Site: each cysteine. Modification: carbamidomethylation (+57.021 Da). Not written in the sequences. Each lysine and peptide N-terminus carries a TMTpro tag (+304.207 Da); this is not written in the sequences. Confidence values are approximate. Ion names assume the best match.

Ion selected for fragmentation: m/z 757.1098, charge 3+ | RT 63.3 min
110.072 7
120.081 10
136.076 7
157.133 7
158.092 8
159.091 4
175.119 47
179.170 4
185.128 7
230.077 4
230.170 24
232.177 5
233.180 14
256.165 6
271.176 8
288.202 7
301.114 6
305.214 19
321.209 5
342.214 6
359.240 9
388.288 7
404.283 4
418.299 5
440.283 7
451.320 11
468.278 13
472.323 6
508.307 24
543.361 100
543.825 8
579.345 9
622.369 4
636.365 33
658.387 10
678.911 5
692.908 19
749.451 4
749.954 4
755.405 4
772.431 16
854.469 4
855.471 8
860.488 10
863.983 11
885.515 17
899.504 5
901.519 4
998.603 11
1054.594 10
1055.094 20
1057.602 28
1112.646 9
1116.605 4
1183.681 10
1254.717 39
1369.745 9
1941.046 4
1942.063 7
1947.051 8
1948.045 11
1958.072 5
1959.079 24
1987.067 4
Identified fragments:
* 136.076 = Imm-Y
* 157.133 = internal-AL-CO
* 158.092 = y1-NH3
* 175.119 = y1
* 185.128 = internal-AL
* 230.077 = internal-ND
* 256.165 = internal-ALA
* 271.176 = y2-NH3
* 288.202 = y2
* 301.114 = internal-NDA
* 305.214 = cleaved tag
* 342.214 = y3-NH3
* 359.240 = y3
* 440.283 = a1
* 468.278 = b1
* 472.323 = y4
* 508.307 = b3^2
* 543.361 = y5
* 543.825 = b4^2
* 579.345 = b5^2
* 636.365 = b6^2
* 658.387 = y6
* 692.908 = b7^2
* 749.451 = b8^2
* 749.954 = b8^2 iso1
* 755.405 = y7-NH3
* 772.431 = y7
* 855.471 = b10-NH3^2
* 863.983 = b10^2
* 885.515 = y8
* 899.504 = b11^2
* 901.519 = y14^2
* 998.603 = y9
* 1112.646 = y10
* 1183.681 = y11
* 1254.717 = y12
* 1369.745 = y13
Proposed peptides:
- YKDAANLLNDALAIR - 0.99
Mods: only the fixed ones | Elemental formula: C89[13C]14H171N23[15N]4O29 | Theoretical neutral mass: 2268.3087 Da | Protein's organism: Homo sapiens | Observed mass: 2268.308 Da

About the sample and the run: Sampled organism(s): Homo sapiens. Sample conditions: strain: PC3; fraction: 18. The digestion used trypsin. For these measurements the instrument was Q Exactive and fragmentation was done by HCD.